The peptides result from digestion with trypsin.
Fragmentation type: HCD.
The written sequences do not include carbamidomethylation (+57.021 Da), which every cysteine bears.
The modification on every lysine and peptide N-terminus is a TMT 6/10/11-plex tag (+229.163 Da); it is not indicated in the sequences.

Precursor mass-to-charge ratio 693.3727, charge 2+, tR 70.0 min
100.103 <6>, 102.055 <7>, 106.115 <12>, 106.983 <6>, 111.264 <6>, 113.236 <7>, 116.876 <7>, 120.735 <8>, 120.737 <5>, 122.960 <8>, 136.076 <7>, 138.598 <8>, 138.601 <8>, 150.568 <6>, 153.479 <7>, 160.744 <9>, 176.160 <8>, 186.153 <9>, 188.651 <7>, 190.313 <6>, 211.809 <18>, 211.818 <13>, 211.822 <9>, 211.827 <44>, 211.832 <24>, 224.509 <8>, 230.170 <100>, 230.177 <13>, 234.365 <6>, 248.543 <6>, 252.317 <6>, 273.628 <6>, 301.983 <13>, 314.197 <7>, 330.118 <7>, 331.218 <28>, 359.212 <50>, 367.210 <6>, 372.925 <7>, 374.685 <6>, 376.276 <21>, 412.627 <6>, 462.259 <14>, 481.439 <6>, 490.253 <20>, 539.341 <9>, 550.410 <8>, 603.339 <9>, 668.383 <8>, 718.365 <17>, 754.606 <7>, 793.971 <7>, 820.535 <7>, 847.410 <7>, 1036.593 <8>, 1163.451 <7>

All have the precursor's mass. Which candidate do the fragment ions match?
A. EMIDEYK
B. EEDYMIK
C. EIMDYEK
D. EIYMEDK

Candidate A: EMIDEYK. Ion matches (b and y): 8 for A, 2 for B, 5 for C and 2 for D.

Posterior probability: 99%
Marked peaks: [(376.276, "y1"), (539.341, "y2"), (668.383, "y3"), (359.212, "b1"), (490.253, "b2"), (603.339, "b3"), (718.365, "b4"), (847.410, "b5"), (331.218, "a1"), (462.259, "a2"), (102.055, "immonium E"), (136.076, "immonium Y"), (230.170, "intact tag")]